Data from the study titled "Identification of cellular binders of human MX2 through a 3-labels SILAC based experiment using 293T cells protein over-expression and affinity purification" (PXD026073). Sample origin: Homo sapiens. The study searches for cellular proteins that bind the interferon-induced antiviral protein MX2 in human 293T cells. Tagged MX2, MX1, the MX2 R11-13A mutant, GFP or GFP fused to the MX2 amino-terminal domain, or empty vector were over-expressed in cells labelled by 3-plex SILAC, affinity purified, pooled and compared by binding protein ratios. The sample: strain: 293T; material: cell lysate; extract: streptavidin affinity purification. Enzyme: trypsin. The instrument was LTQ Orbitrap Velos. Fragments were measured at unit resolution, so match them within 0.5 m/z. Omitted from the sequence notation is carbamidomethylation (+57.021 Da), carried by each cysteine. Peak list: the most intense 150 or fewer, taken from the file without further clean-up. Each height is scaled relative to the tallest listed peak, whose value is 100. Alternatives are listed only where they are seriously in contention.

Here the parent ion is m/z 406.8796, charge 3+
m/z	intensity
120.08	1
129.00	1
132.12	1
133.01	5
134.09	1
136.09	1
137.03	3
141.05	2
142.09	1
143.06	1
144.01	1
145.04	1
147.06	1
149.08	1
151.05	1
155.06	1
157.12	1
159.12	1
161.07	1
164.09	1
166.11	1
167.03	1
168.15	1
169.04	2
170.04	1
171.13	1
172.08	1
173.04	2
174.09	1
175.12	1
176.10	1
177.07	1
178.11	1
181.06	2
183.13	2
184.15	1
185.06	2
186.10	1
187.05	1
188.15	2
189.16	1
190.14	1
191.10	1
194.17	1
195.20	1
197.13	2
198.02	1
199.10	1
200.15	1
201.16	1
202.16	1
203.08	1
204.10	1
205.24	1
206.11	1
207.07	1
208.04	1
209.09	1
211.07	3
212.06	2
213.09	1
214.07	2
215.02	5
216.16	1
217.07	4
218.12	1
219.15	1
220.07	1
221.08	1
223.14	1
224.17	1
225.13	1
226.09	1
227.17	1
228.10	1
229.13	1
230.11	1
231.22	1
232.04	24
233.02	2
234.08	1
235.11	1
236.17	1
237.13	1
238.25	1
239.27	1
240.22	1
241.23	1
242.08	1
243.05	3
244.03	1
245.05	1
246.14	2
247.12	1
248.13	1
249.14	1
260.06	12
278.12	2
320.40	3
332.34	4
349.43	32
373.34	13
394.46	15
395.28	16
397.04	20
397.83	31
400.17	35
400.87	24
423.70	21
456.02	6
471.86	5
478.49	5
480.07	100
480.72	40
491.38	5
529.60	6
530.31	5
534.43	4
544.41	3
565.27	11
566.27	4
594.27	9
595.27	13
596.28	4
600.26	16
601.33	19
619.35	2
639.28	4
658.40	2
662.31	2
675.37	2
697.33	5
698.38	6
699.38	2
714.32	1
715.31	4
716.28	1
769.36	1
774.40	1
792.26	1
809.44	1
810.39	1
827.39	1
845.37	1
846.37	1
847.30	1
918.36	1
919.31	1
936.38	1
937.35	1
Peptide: CVIMCQGSK[Label:2H(4)]K[Label:2H(4)]
Assignment confidence: 99%
Lower-ranked matches: none in contention
Modified residues: a SILAC label on K9 and a SILAC label on K10
Chemical formula: C48H79[2H]8N15O15S3
Theoretical neutral mass: 1217.6170 Da
Mass error: -0.1 ppm
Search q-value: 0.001
Source protein: U5 small nuclear ribonucleoprotein 200 kDa helicase (SNRNP200, O75643)
Species: Homo sapiens
Measured neutral mass: 1217.617 Da
Residues whose order the peaks leave open: C1-V2, G7-K10
Explained peaks: 232.04 -> a2, 260.06 -> b2, 278.12 -> y5++, 349.43 -> y6-H2O++, 373.34 -> b3, 397.04 -> b6++, 400.87 -> precursor-H2O+++, 423.70 -> y7++, 480.07 -> y8++, 698.38 -> y6-NH3, 699.38 -> y6-NH3 M+1, 715.31 -> y6, 716.28 -> y6 M+1